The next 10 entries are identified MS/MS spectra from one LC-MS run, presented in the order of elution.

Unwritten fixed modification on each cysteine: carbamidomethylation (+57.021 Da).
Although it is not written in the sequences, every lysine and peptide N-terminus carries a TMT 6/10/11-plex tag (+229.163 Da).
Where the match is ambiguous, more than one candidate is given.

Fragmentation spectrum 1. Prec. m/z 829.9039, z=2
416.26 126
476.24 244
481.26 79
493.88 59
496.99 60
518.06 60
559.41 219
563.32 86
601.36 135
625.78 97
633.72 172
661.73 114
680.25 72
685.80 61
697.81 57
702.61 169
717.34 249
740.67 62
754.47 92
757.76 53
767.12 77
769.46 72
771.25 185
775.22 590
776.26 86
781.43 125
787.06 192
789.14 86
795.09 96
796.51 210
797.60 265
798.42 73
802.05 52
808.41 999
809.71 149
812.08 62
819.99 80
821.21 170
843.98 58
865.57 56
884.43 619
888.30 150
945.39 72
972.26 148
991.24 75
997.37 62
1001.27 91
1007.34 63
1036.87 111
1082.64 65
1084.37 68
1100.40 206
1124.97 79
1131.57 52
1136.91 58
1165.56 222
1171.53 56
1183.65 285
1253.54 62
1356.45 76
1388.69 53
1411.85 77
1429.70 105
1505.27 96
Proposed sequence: MDSPDIPDQQQR
Reliability: 99%
Interpreted peaks: 476.24 b2, 559.41 y4, 563.32 b3, 771.25 y6, 775.22 b5, 776.26 b5 13C, 884.43 y7, 888.30 b6, 1082.64 b8-H2O, 1100.40 b8, 1165.56 y10-H2O, 1183.65 y10, 1356.45 b10

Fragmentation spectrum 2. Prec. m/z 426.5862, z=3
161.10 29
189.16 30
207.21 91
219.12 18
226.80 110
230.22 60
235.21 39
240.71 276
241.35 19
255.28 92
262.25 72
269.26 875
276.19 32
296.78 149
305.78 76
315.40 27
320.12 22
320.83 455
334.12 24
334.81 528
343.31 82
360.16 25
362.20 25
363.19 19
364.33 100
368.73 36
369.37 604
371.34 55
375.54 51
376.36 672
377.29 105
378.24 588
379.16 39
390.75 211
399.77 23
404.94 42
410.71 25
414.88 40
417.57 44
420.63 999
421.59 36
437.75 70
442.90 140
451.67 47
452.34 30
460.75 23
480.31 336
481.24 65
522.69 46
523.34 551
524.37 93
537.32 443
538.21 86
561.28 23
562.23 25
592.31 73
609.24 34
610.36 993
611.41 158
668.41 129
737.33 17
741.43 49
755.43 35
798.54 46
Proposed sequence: IHGMSFK
Reliability: 99%
Interpreted peaks: 240.71 b2(2+), 269.26 b3(2+), 334.81 b4(2+), 343.31 b1, 369.37 b5-H2O(2+), 371.34 y4(2+), 376.36 y1, 377.29 y1 13C, 378.24 b5(2+), 390.75 y5-H2O(2+), 399.77 y5(2+), 420.63 precursor-H2O(3+), 442.90 b6-H2O(2+), 452.34 a2, 480.31 b2, 481.24 b2 13C, 523.34 y2, 524.37 y2 13C, 537.32 b3, 538.21 b3 13C, 610.36 y3, 611.41 y3 13C, 668.41 b4, 741.43 y4, 755.43 b5, 798.54 y5

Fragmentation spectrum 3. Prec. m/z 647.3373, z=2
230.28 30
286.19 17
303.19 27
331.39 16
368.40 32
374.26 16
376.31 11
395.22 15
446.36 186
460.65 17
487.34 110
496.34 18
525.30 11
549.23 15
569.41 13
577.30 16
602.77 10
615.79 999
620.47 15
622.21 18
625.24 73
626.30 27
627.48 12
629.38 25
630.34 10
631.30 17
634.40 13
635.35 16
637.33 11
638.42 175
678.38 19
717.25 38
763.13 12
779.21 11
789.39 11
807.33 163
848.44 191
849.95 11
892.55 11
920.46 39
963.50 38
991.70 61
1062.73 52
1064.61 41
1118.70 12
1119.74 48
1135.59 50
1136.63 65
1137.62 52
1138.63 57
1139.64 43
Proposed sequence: TDMTELAAGR
Reliability: 99%
Interpreted peaks: 446.36 b2, 487.34 y5, 638.42 precursor-H2O(2+), 717.25 y7, 807.33 b5, 848.44 y8, 920.46 b6, 991.70 b7, 1062.73 b8, 1119.74 b9

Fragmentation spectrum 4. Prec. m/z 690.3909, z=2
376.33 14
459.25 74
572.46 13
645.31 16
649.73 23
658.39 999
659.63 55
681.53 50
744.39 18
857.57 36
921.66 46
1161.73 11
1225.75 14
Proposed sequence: NDWVM(ox)LK
Reliability: 90%
Interpreted peaks: 376.33 y1, 459.25 b2, 645.31 b3, 681.53 precursor-H2O(2+), 744.39 b4, 921.66 y5

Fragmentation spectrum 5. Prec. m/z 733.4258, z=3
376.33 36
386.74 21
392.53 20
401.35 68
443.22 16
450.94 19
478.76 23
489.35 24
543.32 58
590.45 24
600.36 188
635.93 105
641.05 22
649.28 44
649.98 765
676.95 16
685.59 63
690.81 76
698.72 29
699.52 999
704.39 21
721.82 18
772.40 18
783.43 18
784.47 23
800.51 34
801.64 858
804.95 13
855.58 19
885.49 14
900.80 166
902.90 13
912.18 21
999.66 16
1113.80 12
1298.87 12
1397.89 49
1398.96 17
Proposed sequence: EYLHLAENVVPNTLK
Reliability: 99%
Interpreted peaks: 376.33 y1, 386.74 b4(2+), 401.35 y5(2+), 478.76 b6(2+), 489.35 y2, 543.32 b7(2+), 590.45 y3, 600.36 b8(2+), 641.05 b9-H2O(2+), 649.98 b9(2+), 699.52 b10(2+), 704.39 y4, 784.47 y5-NH3, 801.64 y5, 900.80 y6, 999.66 y7, 1113.80 y8, 1397.89 b10, 1398.96 b10 13C

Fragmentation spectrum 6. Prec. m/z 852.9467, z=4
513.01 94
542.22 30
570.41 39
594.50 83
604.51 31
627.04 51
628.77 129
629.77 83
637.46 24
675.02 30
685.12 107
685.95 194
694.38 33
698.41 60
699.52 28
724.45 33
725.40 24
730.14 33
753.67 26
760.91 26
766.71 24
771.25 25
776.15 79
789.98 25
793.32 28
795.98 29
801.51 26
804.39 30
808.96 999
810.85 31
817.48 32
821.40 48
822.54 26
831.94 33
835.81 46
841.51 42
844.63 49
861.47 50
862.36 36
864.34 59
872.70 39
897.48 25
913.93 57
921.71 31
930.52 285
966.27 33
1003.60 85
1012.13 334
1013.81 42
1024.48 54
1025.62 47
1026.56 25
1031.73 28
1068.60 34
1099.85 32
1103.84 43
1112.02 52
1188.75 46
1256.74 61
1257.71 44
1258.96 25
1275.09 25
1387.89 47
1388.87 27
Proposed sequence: QLVQYYYSIYDQPAPVPAPGQPTPPHPR
Reliability: 90%
Interpreted peaks: 513.01 b6(2+), 570.41 b3, 594.50 b7(2+), 698.41 b4, 699.52 b4 13C, 724.45 y14(2+), 801.51 y7, 861.47 b5, 862.36 b5 13C, 1024.48 b6

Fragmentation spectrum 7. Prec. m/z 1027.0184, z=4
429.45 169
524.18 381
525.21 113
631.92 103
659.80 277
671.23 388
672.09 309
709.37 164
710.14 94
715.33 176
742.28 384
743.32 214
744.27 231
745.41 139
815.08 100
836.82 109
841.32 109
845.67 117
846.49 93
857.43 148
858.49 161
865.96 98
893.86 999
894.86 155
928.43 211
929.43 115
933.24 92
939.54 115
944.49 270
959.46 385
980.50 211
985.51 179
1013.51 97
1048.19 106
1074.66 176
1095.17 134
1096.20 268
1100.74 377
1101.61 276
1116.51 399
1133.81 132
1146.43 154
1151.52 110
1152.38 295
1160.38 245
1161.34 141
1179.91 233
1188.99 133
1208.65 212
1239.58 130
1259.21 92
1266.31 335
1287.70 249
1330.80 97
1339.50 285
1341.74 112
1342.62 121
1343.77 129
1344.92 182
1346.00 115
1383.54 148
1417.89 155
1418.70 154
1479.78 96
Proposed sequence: ATQTLLQFDAVDGTLIETATGTAESPQSTSVAFGYER
Reliability: 90%
Interpreted peaks: 524.18 y4, 525.21 y4 13C, 671.23 y5, 742.28 y6, 743.32 y6 13C, 841.32 y7, 857.43 b6, 893.86 y17(2+), 928.43 y8, 929.43 y8 13C, 944.49 y18(2+), 985.51 b7, 1095.17 y21(2+), 1100.74 b19-H2O(2+), 1116.51 y10, 1160.38 b20(2+), 1239.58 b22(2+)

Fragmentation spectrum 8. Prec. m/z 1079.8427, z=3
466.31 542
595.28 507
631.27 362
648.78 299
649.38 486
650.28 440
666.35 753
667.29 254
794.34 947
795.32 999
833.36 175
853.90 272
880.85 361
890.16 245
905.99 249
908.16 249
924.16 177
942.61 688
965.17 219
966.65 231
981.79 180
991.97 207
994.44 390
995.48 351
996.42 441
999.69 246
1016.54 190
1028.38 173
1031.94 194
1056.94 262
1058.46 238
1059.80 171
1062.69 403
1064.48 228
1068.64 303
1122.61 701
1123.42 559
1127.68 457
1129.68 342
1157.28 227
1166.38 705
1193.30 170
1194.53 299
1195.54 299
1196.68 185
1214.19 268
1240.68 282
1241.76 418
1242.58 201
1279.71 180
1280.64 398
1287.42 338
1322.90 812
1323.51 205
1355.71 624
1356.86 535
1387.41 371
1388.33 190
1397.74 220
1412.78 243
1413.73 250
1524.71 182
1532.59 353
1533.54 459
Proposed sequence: NASFPSYMLDGPFCDLAQSIQAEQYR
Reliability: 99%
Interpreted peaks: 466.31 y3, 595.28 y4, 649.38 b4, 666.35 y5, 667.29 y5 13C, 794.34 y6, 833.36 b6, 966.65 b15(2+), 994.44 y8, 996.42 b7, 999.69 y17(2+), 1058.46 b17(2+), 1122.61 y9, 1123.42 y9 13C, 1127.68 b8, 1157.28 b19-H2O(2+), 1166.38 b19(2+), 1194.53 y20-NH3(2+) or y20-H2O(2+), 1240.68 b9, 1355.71 b10, 1356.86 b10 13C, 1412.78 b11, 1413.73 b11 13C, 1532.59 b25(2+)

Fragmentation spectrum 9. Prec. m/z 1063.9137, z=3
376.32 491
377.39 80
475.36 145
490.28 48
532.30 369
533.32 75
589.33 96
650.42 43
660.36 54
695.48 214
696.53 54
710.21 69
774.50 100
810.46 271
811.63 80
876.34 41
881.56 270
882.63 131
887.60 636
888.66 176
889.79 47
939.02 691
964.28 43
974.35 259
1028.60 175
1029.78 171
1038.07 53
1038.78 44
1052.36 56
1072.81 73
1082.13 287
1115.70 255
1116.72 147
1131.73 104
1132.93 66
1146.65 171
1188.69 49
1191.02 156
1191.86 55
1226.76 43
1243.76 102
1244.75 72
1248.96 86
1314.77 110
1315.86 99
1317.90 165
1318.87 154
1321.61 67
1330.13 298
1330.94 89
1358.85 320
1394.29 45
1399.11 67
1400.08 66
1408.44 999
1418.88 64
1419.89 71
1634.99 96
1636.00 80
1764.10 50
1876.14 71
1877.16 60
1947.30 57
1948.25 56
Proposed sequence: LFVANLPFSVTSEQLAQSFADYGVK
Reliability: 99%
Interpreted peaks: 376.32 y1, 377.39 y1 13C, 475.36 y2, 490.28 b2, 532.30 y3, 533.32 y3 13C, 589.33 b3, 660.36 b4, 695.48 y4, 696.53 y4 13C, 774.50 b5, 810.46 y5, 811.63 y5 13C, 881.56 y6, 882.63 y6 13C, 887.60 b6, 888.66 b6 13C, 939.02 b15(2+), 974.35 b16(2+), 1028.60 y7, 1038.07 b17(2+), 1072.81 b18-H2O(2+), 1115.70 y8, 1116.72 y8 13C, 1131.73 b8, 1132.93 b8 13C, 1191.02 b20(2+), 1226.76 y9-NH3, 1243.76 y9, 1244.75 y9 13C, 1314.77 y10, 1315.86 y10 13C, 1317.90 b10, 1318.87 b10 13C, 1330.13 b22(2+), 1418.88 b11, 1419.89 b11 13C, 1634.99 b13, 1636.00 b13 13C, 1876.14 b15, 1877.16 b15 13C, 1947.30 b16, 1948.25 b16 13C

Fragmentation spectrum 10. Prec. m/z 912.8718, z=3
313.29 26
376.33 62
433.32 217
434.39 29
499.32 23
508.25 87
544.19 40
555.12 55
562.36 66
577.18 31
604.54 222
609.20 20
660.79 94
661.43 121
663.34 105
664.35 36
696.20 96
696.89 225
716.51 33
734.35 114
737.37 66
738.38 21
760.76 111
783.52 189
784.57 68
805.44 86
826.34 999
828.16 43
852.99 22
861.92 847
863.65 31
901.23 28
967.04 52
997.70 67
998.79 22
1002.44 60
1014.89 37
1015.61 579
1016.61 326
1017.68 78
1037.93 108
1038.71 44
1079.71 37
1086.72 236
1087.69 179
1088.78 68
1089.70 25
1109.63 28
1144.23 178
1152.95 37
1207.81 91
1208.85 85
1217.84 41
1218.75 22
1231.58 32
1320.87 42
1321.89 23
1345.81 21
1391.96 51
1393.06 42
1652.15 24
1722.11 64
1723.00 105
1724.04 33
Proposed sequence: LVELVPDLVLAQMAPIAATEGK
Reliability: 99%
Interpreted peaks: 376.33 y1, 433.32 y2, 434.39 y2 13C, 508.25 y8(2+), 562.36 y3, 604.54 b9(2+), 663.34 y4, 696.89 b11(2+), 716.51 y5-H2O, 734.35 y5, 760.76 b12(2+), 783.52 b5, 784.57 b5 13C, 805.44 y6, 826.34 b13(2+), 861.92 b14(2+), 901.23 b15-H2O(2+), 1015.61 y8, 1016.61 y8 13C, 1037.93 b18(2+), 1086.72 y9, 1087.69 y9 13C, 1207.81 b9, 1208.85 b9 13C, 1320.87 b10, 1321.89 b10 13C, 1345.81 y11, 1391.96 b11, 1393.06 b11 13C, 1722.11 b14

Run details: Derived from Paratrimastix pyriformis. The sample: material: cells; tmt channels: differential centrifugation subcellular fractions (LOPIT). enzyme=trypsin. Fragment spectra were generated by CID and measured on Orbitrap Fusion. Fragment tolerance: 0.5 m/z.